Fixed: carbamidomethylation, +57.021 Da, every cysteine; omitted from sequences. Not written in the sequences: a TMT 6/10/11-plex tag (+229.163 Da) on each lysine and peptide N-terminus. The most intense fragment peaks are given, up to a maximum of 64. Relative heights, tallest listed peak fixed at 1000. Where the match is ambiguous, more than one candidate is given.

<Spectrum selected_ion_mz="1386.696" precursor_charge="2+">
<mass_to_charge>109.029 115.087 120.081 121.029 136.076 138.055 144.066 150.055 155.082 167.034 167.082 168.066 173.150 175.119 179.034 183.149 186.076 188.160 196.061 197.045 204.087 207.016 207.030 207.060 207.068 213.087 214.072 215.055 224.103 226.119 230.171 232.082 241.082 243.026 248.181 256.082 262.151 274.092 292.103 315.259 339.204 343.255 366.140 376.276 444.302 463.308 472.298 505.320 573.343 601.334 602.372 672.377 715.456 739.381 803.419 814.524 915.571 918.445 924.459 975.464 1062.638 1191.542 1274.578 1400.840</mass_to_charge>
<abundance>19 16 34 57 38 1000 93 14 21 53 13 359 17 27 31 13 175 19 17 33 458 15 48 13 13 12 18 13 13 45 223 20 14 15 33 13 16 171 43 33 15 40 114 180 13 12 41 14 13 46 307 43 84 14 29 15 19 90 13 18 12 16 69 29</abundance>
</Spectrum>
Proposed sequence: IEEAMDGSET[Phospho]PQLFTVLPEK, fairly high, 95%
Formula: C114[13C]8H197N24[15N]2O42PS
Share of listed intensity explained: 31%
Backbone bonds with an ion: 16 of 19
Protein match: Splicing factor 3B subunit 2 (SF3B2, Q13435)
Location: 771-790
Taxon: Homo sapiens
Residues whose order the peaks leave open: S8-E9, P11-L13
Marked peaks:
120.081  imm. F
230.171  whole tag
315.259  a1
339.204  int(PQL)
343.255  b1
376.276  y1
444.302  a2
472.298  b2
505.320  y2
573.343  a3
601.334  b3
602.372  y3
672.377  b4
715.456  y4
803.419  b5
814.524  y5
915.571  y6
918.445  b6
975.464  b7
1062.638  y7
1191.542  b9
1274.578  b10-H3PO4
1400.840  y10

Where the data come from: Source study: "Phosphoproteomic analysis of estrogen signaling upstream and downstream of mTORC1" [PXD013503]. organism=Homo sapiens. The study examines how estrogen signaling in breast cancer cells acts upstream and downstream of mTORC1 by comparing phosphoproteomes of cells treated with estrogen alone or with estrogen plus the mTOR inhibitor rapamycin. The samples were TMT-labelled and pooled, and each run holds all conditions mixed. Spectrometer: Q Exactive.